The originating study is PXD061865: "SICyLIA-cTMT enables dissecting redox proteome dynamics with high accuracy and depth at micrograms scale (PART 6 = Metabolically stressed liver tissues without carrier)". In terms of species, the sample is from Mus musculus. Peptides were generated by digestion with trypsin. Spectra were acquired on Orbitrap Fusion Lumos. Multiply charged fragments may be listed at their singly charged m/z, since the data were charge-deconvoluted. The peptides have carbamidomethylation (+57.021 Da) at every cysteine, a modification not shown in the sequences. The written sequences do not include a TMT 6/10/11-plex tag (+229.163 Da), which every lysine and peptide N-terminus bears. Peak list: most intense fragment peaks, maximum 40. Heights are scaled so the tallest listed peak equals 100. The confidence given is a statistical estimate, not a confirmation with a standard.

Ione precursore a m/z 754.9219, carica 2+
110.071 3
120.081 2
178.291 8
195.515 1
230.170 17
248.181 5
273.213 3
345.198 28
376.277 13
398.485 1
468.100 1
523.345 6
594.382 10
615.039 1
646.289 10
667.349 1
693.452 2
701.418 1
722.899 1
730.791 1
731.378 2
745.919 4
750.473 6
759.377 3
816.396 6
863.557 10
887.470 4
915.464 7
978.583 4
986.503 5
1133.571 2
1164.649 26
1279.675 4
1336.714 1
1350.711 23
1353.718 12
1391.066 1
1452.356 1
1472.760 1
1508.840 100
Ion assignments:
m/z 376.277: y_1
m/z 523.345: y_2
m/z 594.382: y_3
m/z 693.452: y_4
m/z 750.473: y_5
m/z 863.557: y_6
m/z 978.583: y_7
m/z 1164.649: y_9
m/z 345.198: b_1
m/z 646.289: b_4
m/z 759.377: b_5
m/z 816.396: b_6
m/z 915.464: b_7
m/z 986.503: b_8
m/z 1133.571: b_9
m/z 731.378: a_5
m/z 887.470: a_7
m/z 745.919: p-H2O++
m/z 1508.840: p
m/z 120.081: imm. F
m/z 230.170: tag ion
Possible identities:
#1 N[+0.9840]GQ[+0.9840]DLGVAFK - 0.99
Modifications: deamidation on N1 and deamidation on Q3
Elemental formula: C62[13C]8H111N13[15N]2O21
Calculated monoisotopic mass: 1507.8288 Da
Error: +0.3 ppm
Intensity explained: 79%
Bonds covered: 8 of 9
Organism: Mus musculus
Stretches of unproven order: G2-Q3